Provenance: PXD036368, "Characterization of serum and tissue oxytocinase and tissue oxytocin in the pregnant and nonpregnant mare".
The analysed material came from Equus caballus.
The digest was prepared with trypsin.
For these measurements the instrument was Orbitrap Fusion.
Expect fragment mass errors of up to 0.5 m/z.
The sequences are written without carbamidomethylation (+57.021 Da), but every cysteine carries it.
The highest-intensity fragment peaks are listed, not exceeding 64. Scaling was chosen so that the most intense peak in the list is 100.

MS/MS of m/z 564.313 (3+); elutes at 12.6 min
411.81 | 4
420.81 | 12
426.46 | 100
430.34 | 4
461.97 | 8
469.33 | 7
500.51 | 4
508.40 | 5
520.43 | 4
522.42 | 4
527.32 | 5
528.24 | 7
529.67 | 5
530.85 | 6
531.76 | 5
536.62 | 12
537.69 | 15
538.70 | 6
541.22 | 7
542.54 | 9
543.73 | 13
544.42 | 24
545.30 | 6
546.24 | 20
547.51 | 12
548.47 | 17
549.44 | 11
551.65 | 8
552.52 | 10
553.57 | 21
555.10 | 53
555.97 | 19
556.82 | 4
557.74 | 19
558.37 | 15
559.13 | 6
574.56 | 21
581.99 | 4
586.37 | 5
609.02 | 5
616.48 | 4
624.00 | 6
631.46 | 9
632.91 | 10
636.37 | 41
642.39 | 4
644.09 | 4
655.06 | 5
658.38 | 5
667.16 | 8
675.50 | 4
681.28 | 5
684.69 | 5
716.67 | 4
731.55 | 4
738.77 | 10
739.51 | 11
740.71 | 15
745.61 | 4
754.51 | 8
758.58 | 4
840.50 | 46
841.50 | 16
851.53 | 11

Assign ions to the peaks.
{"426.46": "y9++", "840.50": "b9", "544.42": "b5", "553.57": "b12++", "574.56": "y13++", "841.50": "b9 M+1", "558.37": "p-H2O+++", "420.81": "b9++", "851.53": "y9", "631.46": "b14++", "667.16": "b15++", "754.51": "y8", "545.30": "b5 M+1", "586.37": "y6", "430.34": "y4"}

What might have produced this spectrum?
KNTTVPGAAPPAGVAPSR
Conf.: 99%
Could also be: -

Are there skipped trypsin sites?
The peptide has 1, after K1.

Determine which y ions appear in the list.
y4, y6, y8, y9 and y13.